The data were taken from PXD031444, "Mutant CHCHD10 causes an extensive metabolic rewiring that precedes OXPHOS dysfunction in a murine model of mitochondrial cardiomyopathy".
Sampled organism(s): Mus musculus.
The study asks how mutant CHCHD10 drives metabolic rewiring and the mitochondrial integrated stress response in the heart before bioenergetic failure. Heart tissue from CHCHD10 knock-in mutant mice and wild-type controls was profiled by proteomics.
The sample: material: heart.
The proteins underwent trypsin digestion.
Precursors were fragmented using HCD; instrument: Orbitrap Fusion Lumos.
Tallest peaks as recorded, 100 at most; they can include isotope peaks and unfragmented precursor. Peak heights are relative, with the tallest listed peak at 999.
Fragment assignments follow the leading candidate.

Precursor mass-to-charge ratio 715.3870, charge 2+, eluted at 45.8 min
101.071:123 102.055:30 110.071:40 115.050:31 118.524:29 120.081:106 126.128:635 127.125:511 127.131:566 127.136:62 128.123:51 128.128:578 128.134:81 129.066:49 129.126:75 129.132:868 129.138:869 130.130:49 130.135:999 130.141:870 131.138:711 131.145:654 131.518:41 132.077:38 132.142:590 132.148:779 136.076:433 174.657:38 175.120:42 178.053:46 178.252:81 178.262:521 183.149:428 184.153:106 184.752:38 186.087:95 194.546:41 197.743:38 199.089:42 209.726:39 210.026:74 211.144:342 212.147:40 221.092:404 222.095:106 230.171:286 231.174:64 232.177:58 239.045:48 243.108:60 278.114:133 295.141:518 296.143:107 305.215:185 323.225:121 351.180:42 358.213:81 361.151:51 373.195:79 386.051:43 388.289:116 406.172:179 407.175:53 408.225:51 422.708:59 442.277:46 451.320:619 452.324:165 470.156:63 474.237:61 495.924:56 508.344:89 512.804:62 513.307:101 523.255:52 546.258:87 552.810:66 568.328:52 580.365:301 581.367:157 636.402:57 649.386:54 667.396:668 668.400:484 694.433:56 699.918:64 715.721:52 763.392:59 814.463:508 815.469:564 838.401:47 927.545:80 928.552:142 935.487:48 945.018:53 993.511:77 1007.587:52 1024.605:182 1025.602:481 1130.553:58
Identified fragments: 451.320 y1 +K(+304.21), 580.365 y2 +E, 667.396 y3 +S, 814.463 y4 +F, 927.545 y5 +L, 1024.605 y6 +P, 512.804 y6(2+), 221.092 b2 +YG, 278.114 b3 +G, 406.172 b4 +Q, 649.386 y3-H2O, 243.108 int GGQ, 358.213 int PLF, 101.071 imm Q, 102.055 imm E, 120.081 imm F, 136.076 imm Y, 305.215 tag ion, 126.128 reporter, 127.125 reporter, 127.131 reporter, 127.136 reporter, 128.123 reporter, 128.128 reporter, 128.134 reporter, 129.126 reporter, 129.132 reporter, 129.138 reporter, 130.130 reporter, 130.135 reporter, 130.141 reporter, 131.138 reporter, 131.145 reporter, 132.142 reporter, 132.148 reporter, 222.095 b2 iso1, 407.175 b4 iso1, 452.324 y1 iso1, 581.367 y2 iso1, 668.400 y3 iso1
Proposed sequence: YGGQPLFSEK(+304.21)
Match confidence: 99%
Alternatives: none
PTMs: a TMTpro tag on K10
Calculated monoisotopic mass: 1428.7574 Da
Error: +1.5 ppm
Share of listed intensity explained: 69%
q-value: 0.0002
From protein: Heterogeneous nuclear ribonucleoprotein U-like protein 2 (Hnrnpul2, Q00PI9)
Position in protein: 262-271
Order not fixed by the main ion series: Y1-G2